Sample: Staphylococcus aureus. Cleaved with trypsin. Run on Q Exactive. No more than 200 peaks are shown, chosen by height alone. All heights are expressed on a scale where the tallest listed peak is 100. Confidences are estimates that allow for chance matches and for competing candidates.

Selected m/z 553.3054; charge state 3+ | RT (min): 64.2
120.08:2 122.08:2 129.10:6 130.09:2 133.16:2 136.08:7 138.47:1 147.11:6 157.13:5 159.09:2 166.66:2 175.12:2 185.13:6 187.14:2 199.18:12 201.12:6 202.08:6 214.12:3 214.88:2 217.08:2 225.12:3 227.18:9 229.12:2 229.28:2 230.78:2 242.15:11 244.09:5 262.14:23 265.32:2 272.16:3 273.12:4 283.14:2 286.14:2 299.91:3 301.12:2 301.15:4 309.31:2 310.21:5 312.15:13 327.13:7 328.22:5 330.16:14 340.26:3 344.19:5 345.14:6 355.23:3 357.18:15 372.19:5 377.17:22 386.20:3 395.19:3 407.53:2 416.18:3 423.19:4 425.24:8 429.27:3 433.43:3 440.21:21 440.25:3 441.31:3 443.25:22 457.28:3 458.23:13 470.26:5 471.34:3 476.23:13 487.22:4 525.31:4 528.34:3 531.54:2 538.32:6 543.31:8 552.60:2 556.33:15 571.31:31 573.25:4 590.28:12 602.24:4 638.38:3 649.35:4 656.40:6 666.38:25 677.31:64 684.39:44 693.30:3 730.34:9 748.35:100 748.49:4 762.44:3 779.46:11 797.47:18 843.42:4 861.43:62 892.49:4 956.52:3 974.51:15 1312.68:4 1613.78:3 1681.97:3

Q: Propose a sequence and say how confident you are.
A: {"LQDTIIILASNVDDK": "99%"}

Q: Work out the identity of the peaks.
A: y1-H2O (129.10); y1-NH3 (130.09); y1 (147.11); int LA-CO (157.13); int LA (185.13); int II-CO (199.18); int SN (202.08); int NV (214.12); int DT (217.08); b2-NH3 (225.12); int II (227.18); b2 (242.15); int QD (244.09); y2 (262.14); int LAS (272.16); int ASN (273.12); int SNV-H2O (283.14); int SNV (301.15); int TII-H2O (310.21); int DTI-H2O (312.15); int QDT-H2O (327.13); int TII (328.22); int DTI (330.16); int III (340.26); int QDT (345.14); b3 (357.18); int ASNV (372.19); y3 (377.17); int LASN (386.20); int SNVD (416.18); b4-H2O (440.21); int TIII (441.31); int DTII (443.25); b4 (458.23); y4 (476.23); a5 (543.31); b5 (571.31); y5-NH3 (573.25); y5 (590.28); a6 (656.40); b6-H2O (666.38); y6 (677.31); b6 (684.39); y7-H2O (730.34); y7 (748.35); b7-H2O (779.46); b7 (797.47); y8-H2O (843.42); y8 (861.43); y9 (974.51)

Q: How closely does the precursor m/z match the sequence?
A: theoretical_mz=553.3051; error=+0.6 ppm.

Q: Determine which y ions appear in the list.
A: y1, y2, y3, y4, y5, y6, y7, y8 and y9.

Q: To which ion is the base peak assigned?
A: The peak at m/z 748.35 is the ion y7, which here means the last 7 residues (ASNVDDK), charge 1+.